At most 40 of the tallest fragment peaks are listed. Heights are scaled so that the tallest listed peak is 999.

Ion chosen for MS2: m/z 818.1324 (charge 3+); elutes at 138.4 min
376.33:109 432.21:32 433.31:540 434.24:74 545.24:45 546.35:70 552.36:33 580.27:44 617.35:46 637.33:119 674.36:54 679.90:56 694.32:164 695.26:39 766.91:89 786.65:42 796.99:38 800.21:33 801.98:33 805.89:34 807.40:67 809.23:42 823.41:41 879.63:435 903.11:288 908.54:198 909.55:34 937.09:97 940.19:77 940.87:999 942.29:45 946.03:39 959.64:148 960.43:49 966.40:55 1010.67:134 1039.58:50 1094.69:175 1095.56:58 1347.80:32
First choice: [TMT6plex]-PMSPPNIQPGVGGALLGGFGK[TMT6plex]
Assignment confidence: very high, 99%
Other possibilities: nothing close
Chemical formula: C106[13C]8H184N26[15N]2O29S
Calculated monoisotopic mass: 2451.3714 Da
Intensity explained: 55%
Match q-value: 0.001
Protein: Uncharacterized protein (PAPYR_5842, A0ABQ8UM70)
Location: 114-134
Taxon: Paratrimastix pyriformis
Residues whose order the peaks leave open: P1-S3, P4-I7, P9-V11, G12-A14
Peak annotations:
433.31,y_2
879.63,b_16 2+
908.54,b_17 2+
1094.69,b_8
694.32,y_5
1010.67,b_19 2+
637.33,y_4
376.33,y_1
937.09,b_18 2+
766.91,b_14 2+
434.24,y_2 isotope
807.40,y_6
1095.56,b_8 isotope
679.90,y_13 2+
966.40,b_7
674.36,b_11 2+
545.24,b_3
580.27,y_3
823.41,b_15 2+
695.26,y_5 isotope
1347.80,b_11

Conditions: Sample origin: Paratrimastix pyriformis. The sample: material: cells; tmt channels: differential centrifugation subcellular fractions (LOPIT). The peptides result from digestion with trypsin. These are CID spectra acquired on Orbitrap Fusion. Fragment tolerance: 0.5 m/z.